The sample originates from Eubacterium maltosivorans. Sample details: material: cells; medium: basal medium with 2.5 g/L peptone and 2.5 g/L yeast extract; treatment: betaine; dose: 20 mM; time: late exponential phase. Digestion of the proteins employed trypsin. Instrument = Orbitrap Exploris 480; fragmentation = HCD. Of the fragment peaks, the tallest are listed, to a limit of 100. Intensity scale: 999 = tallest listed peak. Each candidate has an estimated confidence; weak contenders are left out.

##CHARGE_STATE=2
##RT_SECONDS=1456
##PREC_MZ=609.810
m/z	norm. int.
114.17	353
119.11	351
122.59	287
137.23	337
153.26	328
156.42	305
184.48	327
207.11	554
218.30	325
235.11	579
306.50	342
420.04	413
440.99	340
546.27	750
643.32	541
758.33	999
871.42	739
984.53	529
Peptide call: SFILDAANPDR
Reliability: good, 90%
Mods: none; Explained intensity: 47%; Bonds covered: 4 of 10; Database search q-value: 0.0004; Taxon: Eubacterium maltosivorans; Stretches of unproven order: S1-F2, A6-R11
Peak labels:
- y7, 758.33
- y8, 871.42
- b2, 235.11
- a2, 207.11
- y6, 643.32
- y9, 984.53